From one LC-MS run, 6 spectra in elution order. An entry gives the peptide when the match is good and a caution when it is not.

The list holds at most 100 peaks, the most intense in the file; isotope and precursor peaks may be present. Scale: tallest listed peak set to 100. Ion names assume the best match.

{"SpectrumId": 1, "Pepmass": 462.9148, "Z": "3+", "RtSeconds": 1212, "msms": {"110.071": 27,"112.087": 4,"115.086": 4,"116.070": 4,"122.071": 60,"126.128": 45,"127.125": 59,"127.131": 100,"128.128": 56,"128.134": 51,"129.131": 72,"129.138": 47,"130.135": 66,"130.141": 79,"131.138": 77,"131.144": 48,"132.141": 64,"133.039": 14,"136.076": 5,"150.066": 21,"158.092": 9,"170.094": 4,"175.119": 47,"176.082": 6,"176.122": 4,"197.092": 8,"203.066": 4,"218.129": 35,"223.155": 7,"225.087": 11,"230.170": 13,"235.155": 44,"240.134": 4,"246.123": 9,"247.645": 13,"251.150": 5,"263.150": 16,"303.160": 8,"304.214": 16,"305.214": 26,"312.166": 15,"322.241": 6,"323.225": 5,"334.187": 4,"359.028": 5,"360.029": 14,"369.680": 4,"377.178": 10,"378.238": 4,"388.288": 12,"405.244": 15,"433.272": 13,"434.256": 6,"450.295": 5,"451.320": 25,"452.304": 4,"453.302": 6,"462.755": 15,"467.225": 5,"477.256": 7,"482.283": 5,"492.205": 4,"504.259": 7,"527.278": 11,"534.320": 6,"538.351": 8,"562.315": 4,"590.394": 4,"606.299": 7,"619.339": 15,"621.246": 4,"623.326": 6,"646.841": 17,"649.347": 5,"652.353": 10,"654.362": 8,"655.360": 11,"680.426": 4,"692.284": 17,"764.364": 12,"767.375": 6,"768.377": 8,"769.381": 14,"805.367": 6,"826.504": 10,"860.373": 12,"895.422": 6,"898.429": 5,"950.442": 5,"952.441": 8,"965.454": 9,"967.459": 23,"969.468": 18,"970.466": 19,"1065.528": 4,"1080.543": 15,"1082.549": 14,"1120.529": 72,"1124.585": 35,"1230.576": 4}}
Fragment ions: none made
Peptide call: not identified

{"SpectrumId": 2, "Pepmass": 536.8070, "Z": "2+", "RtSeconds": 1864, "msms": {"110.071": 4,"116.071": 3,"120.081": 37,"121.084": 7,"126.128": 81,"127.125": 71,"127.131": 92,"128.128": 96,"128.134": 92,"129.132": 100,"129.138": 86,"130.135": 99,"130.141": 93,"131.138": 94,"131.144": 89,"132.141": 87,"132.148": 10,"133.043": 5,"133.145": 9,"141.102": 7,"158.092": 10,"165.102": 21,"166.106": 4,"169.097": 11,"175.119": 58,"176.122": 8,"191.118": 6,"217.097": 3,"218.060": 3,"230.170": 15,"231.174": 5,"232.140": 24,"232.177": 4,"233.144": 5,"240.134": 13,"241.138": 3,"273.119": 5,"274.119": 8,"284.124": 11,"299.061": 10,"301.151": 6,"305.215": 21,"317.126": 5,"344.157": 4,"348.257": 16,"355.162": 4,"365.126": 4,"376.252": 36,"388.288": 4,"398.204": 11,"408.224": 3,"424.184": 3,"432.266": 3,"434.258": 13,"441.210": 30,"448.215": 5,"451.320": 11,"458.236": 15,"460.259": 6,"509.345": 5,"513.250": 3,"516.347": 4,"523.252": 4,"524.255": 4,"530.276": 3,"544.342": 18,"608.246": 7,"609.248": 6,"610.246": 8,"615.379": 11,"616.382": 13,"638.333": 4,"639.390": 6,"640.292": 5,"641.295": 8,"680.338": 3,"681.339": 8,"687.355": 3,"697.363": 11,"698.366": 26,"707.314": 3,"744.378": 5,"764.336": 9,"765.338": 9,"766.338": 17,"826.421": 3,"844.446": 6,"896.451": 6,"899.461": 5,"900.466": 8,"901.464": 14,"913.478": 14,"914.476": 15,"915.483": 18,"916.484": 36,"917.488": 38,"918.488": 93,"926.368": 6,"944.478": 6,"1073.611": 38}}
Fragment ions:
- y1, 175.119
- y4, 458.236
- y7, 697.363
- b1, 376.252
- b3, 544.342
- b4, 615.379
- y1-NH3, 158.092
- y2-NH3, 273.119
- y3-NH3, 344.157
- y4-NH3, 441.210
- y7-NH3, 680.338
- a1, 348.257
- a3, 516.347
- int. PAA, 240.134
- int. PAD, 284.124
- int. APAD, 355.162
- int. PAAPA, 408.224
- int. PAAPAD, 523.252
- intact tag, 305.215
- tag reporter, 126.128
- tag reporter, 127.125
- tag reporter, 127.131
- tag reporter, 128.128
- tag reporter, 128.134
- tag reporter, 129.132
- tag reporter, 129.138
- tag reporter, 130.135
- tag reporter, 130.141
- tag reporter, 131.138
- tag reporter, 131.144
- tag reporter, 132.141
- tag reporter, 132.148
- tag reporter, 133.145
- y1 isotope, 176.122
- int. PAA isotope, 241.138
Peptide call: (tmtpro)-APAAPADR
Probability: 50%
Alternatives: anything else [50%]

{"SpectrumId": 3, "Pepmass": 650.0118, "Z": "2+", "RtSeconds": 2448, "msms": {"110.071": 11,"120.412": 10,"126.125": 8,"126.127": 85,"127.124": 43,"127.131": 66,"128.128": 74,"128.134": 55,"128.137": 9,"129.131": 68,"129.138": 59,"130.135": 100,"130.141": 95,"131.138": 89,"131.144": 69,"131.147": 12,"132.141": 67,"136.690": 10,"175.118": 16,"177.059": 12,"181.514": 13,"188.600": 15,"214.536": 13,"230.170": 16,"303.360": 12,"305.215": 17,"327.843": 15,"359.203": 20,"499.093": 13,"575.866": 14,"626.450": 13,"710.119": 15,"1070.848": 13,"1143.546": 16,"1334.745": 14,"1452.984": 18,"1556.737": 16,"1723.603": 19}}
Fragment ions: none made
Peptide call: no peptide assigned

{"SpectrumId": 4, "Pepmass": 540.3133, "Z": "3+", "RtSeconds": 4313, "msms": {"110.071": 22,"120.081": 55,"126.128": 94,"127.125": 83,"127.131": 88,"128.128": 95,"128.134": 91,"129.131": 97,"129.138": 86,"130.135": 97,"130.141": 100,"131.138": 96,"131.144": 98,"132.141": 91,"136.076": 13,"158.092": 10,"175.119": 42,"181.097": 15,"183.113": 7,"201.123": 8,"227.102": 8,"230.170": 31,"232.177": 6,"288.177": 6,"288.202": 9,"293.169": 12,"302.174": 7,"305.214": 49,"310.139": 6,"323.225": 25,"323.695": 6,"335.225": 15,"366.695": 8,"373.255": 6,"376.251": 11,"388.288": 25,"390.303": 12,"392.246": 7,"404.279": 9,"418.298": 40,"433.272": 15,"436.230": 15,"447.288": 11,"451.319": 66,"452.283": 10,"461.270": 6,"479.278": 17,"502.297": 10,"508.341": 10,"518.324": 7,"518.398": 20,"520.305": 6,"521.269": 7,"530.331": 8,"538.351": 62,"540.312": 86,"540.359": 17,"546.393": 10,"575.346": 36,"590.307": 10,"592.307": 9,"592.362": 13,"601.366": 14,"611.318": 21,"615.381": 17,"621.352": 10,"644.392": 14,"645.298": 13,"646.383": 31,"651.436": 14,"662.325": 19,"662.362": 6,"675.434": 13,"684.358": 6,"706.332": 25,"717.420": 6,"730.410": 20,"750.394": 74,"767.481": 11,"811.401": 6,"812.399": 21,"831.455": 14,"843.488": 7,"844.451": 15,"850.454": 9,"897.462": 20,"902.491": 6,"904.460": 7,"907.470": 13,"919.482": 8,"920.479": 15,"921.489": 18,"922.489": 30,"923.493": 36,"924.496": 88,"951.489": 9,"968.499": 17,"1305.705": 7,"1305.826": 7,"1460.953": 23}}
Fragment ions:
- y1, 451.319
- y2, 538.351
- y3, 651.436
- b1, 433.272
- b2, 520.305
- b3, 621.352
- b4, 750.394
- b5, 897.462
- b6, 968.499
- b2-H2O, 502.297
- p+++, 540.312
- imm(F), 120.081
- intact tag, 305.214
- tag reporter, 126.128
- tag reporter, 127.125
- tag reporter, 127.131
- tag reporter, 128.128
- tag reporter, 128.134
- tag reporter, 129.131
- tag reporter, 129.138
- tag reporter, 130.135
- tag reporter, 130.141
- tag reporter, 131.138
- tag reporter, 131.144
- tag reporter, 132.141
Peptide call: (tmtpro)-QSTEFAISK(tmtpro)
Probability: 98%
Cleavages seen: 8 of 8
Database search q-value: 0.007

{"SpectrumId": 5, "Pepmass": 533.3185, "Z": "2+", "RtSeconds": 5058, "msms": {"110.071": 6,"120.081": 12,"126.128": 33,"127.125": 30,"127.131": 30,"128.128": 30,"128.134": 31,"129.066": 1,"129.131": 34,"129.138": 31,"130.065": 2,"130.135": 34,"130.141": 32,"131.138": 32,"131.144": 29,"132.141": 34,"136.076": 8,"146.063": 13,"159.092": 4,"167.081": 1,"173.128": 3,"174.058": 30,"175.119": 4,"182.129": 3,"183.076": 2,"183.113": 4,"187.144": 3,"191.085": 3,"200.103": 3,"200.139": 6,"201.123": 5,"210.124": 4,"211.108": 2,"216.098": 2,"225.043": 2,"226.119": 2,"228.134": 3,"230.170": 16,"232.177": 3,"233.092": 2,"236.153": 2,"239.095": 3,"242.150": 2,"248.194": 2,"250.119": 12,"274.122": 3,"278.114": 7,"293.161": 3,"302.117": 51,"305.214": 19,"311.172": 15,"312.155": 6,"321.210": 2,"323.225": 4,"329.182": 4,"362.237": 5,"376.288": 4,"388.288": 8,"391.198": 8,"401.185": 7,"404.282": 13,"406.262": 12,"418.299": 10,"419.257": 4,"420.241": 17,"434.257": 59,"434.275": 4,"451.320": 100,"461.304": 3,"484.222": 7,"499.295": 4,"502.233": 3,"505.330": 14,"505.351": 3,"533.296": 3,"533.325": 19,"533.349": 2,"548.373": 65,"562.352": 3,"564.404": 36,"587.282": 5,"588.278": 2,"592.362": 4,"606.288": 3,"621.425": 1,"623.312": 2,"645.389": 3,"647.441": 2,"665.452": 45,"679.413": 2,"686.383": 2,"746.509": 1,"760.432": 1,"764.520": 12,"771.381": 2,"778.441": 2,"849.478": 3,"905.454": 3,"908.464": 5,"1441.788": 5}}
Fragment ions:
- y1, 451.320
- y2, 564.404
- y3, 665.452
- y4, 764.520
- b1, 174.058
- b3, 302.117
- b4, 401.185
- b5, 502.233
- y3-H2O, 647.441
- y4-H2O, 746.509
- b5-H2O, 484.222
- a1, 146.063
- a3, 274.122
- int. GAV, 228.134
- int. GAVT, 329.182
- intact tag, 305.214
- tag reporter, 126.128
- tag reporter, 127.125
- tag reporter, 127.131
- tag reporter, 128.128
- tag reporter, 128.134
- tag reporter, 129.131
- tag reporter, 129.138
- tag reporter, 130.135
- tag reporter, 130.141
- tag reporter, 131.138
- tag reporter, 131.144
- tag reporter, 132.141
Peptide call: (ac)-MGAVTIK(tmtpro)
Probability: 30%
Alternatives: anything else [70%]

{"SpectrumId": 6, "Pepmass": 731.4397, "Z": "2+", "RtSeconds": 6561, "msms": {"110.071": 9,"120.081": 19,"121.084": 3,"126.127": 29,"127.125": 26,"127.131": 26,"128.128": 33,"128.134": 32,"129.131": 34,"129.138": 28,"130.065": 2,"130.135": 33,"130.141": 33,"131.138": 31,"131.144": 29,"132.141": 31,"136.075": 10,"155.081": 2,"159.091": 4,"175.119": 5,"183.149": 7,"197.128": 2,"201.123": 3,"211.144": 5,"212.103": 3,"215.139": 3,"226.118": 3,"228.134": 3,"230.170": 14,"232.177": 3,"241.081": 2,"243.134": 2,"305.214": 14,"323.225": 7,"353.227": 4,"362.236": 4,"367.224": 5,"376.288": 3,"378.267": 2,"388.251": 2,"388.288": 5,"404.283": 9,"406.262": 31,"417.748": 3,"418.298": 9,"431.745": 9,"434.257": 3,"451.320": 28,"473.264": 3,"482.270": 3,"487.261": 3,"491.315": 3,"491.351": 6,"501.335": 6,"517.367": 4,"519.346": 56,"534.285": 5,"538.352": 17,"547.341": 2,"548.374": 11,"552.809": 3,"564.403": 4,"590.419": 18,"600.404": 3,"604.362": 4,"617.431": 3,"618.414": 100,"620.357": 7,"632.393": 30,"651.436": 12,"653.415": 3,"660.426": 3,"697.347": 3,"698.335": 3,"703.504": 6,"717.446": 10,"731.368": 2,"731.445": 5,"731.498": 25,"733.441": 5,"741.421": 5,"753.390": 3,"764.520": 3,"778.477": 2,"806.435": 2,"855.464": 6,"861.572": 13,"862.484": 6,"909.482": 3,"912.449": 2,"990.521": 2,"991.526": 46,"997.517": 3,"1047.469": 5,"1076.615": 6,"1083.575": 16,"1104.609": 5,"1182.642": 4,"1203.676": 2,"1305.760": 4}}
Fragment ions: none made
Peptide call: unassigned

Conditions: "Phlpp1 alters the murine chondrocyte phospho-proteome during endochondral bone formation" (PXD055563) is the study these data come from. Species: Mus musculus. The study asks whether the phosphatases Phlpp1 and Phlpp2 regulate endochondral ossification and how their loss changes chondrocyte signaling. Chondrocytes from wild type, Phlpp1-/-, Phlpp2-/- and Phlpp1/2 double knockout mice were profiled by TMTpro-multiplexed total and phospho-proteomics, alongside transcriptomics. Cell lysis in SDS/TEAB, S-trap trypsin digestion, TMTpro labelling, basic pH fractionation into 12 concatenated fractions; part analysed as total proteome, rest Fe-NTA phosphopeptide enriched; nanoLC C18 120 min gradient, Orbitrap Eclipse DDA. Conditions of this sample: material: chondrocytes; extract: total protein (unenriched); fraction: 06. Protein cleavage by trypsin.